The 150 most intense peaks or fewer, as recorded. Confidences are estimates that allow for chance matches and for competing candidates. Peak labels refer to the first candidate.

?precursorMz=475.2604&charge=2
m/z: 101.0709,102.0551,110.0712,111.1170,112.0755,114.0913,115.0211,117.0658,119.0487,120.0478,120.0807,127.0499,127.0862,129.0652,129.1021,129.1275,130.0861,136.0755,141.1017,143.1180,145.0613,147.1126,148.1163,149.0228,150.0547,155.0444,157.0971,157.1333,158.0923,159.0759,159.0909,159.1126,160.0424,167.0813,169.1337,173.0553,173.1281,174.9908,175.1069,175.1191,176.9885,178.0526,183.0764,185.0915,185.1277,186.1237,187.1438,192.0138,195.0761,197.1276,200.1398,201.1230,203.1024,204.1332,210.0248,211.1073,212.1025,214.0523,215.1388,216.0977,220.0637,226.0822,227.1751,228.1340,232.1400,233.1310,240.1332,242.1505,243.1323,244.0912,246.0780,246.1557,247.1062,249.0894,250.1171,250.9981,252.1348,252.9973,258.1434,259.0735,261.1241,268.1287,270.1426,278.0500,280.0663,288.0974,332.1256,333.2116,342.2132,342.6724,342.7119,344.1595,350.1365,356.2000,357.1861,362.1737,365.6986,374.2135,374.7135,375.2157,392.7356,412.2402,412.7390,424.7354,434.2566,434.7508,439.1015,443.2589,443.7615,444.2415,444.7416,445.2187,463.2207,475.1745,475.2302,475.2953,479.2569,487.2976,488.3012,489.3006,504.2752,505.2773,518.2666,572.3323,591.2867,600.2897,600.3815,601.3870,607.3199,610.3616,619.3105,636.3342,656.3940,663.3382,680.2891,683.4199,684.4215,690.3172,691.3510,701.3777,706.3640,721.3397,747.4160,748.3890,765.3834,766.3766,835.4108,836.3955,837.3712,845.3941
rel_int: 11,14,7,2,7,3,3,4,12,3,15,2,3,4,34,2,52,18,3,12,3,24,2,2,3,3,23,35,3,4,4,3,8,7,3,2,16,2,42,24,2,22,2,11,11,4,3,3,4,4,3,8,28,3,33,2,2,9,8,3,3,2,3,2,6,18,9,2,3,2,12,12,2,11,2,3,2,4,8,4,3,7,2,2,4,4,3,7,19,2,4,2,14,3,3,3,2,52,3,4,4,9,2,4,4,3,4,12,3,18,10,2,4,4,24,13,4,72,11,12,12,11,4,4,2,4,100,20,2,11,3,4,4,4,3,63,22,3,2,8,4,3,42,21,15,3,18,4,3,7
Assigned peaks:
* 175.1191 = y1
* 246.1557 = y2
* 374.2135 = y3
* 487.2976 = y4
* 600.3815 = y5
* 747.4160 = y6
* 424.7354 = y7++
* 203.1024 = b2
* 350.1365 = b3
* 463.2207 = b4
* 158.0923 = y1-NH3
* 357.1861 = y3-NH3
* 683.4199 = y6-CH4SO
* 365.6986 = y6-NH3++
* 392.7356 = y7-CH4SO++
* 185.0915 = b2-H2O
* 332.1256 = b3-H2O
* 175.1069 = a2
* 443.2589 = p-CH4SO++
* 362.1737 = int. TM[+15.9949]L
* 101.0709 = imm(Q)
* 375.2157 = y3 isotope
* 443.7615 = p-CH4SO++ isotope
* 488.3012 = y4 isotope
* 601.3870 = y5 isotope
* 684.4215 = y6-CH4SO isotope
Peptide: TTM[+15.9949]LIQAR
Reliability: very high, 99%
Other possibilities: none found
Mods: oxidation on M3; Elemental formula: C39H72N12O13S; Theoretical neutral mass: 948.5063 Da; Error: -0.0 ppm; Explained intensity: 39%; Bond coverage: 7 of 7; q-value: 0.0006; Protein match: Superoxide-generating NADPH oxidase heavy chain subunit A (noxA, Q9XYS3); Species: Dictyostelium discoideum; Measured neutral mass: 948.506 Da; Order taken from the database: none

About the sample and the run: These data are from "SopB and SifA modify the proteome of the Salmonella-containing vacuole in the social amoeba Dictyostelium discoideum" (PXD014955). Organisms in this study: Dictyostelium discoideum and Salmonella enterica subsp. enterica serovar Typhimurium str. 14028S. The sample: fraction: gel slice 1. Peptides were produced with trypsin as the protease. Recorded with HCD fragmentation (instrument: Q Exactive).